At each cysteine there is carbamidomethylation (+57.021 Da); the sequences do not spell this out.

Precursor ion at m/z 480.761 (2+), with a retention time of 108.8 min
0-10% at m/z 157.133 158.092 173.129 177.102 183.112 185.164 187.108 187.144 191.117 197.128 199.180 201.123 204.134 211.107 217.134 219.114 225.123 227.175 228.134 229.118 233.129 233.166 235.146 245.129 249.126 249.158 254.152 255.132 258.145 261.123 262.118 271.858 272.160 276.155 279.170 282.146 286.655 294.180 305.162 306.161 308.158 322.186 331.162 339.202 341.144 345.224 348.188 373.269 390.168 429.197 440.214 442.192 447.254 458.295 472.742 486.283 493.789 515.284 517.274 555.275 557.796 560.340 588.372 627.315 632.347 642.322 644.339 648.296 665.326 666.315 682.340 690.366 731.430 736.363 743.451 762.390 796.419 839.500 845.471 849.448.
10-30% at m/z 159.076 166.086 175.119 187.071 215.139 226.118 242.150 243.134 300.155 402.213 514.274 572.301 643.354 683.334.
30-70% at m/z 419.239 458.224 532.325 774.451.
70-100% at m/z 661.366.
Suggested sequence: DAIEIPFR
P(correct): 99%
Alternative assignments: none found
Formula: C44H69N11O13
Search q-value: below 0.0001
From protein: GTPase Der (der, O67749)
Protein positions: 211-218
Protein's organism: Aquifex aeolicus
Assignments:
y1 175.12
y2 322.19
y3 419.24
y4 532.33
y5 661.37
y6 774.45
b2 187.07
b3 300.16
b4 429.20
y1-NH3 158.09
y2-NH3 305.16
y3-NH3 402.21
y5-H2O 643.35
y5-NH3 644.34
b3-H2O 282.15
a2 159.08
a3 272.16
int(IE-CO) 215.14
int(PF-CO) 217.13
int(IE-H2O) 225.12
int(IE) 243.13
int(PF) 245.13

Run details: Origin (species): Aquifex aeolicus. The protease here was trypsin. For these measurements the instrument was Q Exactive and fragmentation was done by HCD.